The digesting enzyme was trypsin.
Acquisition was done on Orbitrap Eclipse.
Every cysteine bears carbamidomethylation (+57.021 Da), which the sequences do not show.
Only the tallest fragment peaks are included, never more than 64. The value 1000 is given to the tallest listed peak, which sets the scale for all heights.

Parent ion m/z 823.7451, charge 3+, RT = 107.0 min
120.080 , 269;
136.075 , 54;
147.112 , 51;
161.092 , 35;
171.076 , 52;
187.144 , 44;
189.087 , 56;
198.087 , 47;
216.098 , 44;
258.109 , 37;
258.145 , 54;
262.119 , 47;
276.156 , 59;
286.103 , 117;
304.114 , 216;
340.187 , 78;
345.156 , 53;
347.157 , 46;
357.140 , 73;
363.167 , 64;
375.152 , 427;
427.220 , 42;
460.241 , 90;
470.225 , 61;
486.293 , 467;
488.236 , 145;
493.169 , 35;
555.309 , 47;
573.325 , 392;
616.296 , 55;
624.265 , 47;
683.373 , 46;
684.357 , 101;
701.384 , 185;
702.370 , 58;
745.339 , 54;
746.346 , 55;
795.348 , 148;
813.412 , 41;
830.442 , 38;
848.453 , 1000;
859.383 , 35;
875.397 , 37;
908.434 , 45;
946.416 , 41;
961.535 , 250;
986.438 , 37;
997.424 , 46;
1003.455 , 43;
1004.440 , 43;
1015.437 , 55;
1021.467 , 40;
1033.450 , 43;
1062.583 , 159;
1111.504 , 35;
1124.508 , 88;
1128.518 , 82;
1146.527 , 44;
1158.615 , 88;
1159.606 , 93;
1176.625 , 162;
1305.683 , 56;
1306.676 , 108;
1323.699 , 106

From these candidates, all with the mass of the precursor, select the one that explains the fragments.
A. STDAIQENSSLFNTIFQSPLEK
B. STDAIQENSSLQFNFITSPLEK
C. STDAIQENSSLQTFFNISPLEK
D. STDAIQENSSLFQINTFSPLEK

A = STDAIQENSSLFNTIFQSPLEK. Counting the matched b and y ions gives 20 for A, 15 for B, 15 for C and 16 for D.

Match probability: 0.99
Fragment assignments: y_7 = 848.453, y_4 = 486.293, b_4 = 375.152, y_5 = 573.325, Imm-F = 120.080, y_8 = 961.535, b_3 = 304.114, y_6 = 701.384, y_10 = 1176.625, y_9 = 1062.583, b_5 = 488.236, b_3-H2O = 286.103, y_11-NH3 = 1306.676, y_11 = 1323.699, y_6-NH3 = 684.357, y_10-NH3 = 1159.606, a_5 = 460.241, y_10-H2O = 1158.615, b_11-H2O = 1128.518, internal PLE = 340.187, b_4-H2O = 357.140, internal FNT = 363.167, b_5-H2O = 470.225, y_2 = 276.156, y_11-H2O = 1305.683, b_2 = 189.087, b_10-H2O = 1015.437, b_6 = 616.296, b_7 = 745.339, y_2-H2O = 258.145, internal FNT-H2O = 345.156, b_2-H2O = 171.076, y_1 = 147.112, y_5-H2O = 555.309, internal NT-H2O = 198.087, internal FN = 262.119, a_4 = 347.157, y_6-H2O = 683.373, internal NT = 216.098, b_11 = 1146.527, b_10 = 1033.450, internal SPLE = 427.220, b_9 = 946.416, y_7-H2O = 830.442, internal QE = 258.109, a_2 = 161.092, b_8 = 859.383